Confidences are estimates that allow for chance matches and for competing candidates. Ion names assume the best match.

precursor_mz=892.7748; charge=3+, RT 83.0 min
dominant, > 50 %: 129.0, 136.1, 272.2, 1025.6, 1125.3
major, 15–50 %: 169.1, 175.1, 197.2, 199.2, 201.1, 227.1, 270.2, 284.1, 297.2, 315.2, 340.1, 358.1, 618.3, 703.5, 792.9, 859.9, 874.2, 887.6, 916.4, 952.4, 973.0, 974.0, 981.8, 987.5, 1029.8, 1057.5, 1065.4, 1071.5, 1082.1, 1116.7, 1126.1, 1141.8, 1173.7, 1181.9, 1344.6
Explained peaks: y1+ +R = 175.1, y7+ = 916.4, y8+ +A = 987.5, y16++ = 981.8, y19++ +SLS = 1125.3, y20++ +I = 1181.9, b3+ +EGQ = 315.2, y2-H2O+ = 270.2, y11-NH3+ = 1344.6, b2-H2O+ = 169.1, b3-H2O+ = 297.2
Best match: EGQISLSNNEQDNFIAELKEEIR - fairly high, 90%
Mods: none
Monoisotopic mass: 2675.3039 Da
Explained intensity: 28%
Bond coverage: 6 of 22
Measured neutral mass: 2675.303 Da

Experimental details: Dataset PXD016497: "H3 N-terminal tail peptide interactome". The sample was prepared from Xenopus laevis. Recorded for this sample: material: egg extract; extract: biotinylated H3.3 N-terminal tail peptide pull-down, streptavidin beads. The protease here was trypsin. Spectra were recorded on Orbitrap Fusion using HCD fragmentation. The fragment scans are low resolution (about ±0.5 m/z).